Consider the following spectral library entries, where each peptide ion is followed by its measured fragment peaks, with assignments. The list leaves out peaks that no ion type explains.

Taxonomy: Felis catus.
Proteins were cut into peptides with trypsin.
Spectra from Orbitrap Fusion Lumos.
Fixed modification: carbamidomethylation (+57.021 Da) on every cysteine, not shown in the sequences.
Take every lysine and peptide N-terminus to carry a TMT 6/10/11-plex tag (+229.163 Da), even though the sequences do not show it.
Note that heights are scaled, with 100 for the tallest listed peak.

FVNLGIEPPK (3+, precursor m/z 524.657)
102.055	7	Imm-E
120.080	20	Imm-F
230.170	66	tag ion
237.167	16	y2^2
285.694	39	y3^2
376.275	55	y1
377.238	13	b1
473.327	66	y2
476.306	11	b2
570.380	43	y3
590.348	42	b3
681.411	12	y4-H2O
703.431	13	b4
760.453	100	b5
873.536	14	b6
1002.577	13	b7
Reliability: near certain

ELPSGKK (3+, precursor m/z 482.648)
230.170	42	tag ion
331.217	11	a1
359.212	43	b1
376.275	10	y1
395.781	5	y3^2
439.297	5	y4^2
444.301	12	a2
472.296	36	b2
476.644	10	precursor-H2O^3
487.823	100	y5^2
535.833	5	b6^2
544.364	50	y6^2
877.585	4	y4
974.636	12	y5
Reliability: near certain

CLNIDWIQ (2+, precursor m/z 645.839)
101.071	6	Imm-Q
147.076	24	y1
159.091	38	Imm-W
230.170	16	tag ion
260.160	7	y2
390.200	10	b1
503.283	11	b2
589.328	4	a3
617.326	29	b3
730.411	8	b4
845.437	100	b5
1003.521	11	a6
1031.516	22	b6
Reliability: near certain

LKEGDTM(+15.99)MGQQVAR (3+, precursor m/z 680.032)
175.118	8	y1
230.169	10	tag ion
415.279	3	b3^2
501.304	22	b5^2
551.825	3	b6^2
625.345	4	b7^2
658.360	4	y6
658.697	100	precursor-CH4SO^3
674.360	5	precursor-NH3^3
719.381	3	b9^2
783.408	3	b10^2
789.397	4	y7
872.437	3	y8-CH4SO
973.482	9	y9-CH4SO
Reliability: near certain

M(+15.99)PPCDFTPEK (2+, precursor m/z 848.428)
230.170	33	tag ion
376.274	10	y1
377.206	15	b1
470.171	6	internal-PPCD
602.370	33	y3
660.327	51	y9^2
703.416	8	y4
782.370	8	b5-CH4SO
816.426	100	precursor-CH4SO^2
850.486	11	y5
1222.599	13	y8
1319.646	26	y9
Reliability: near certain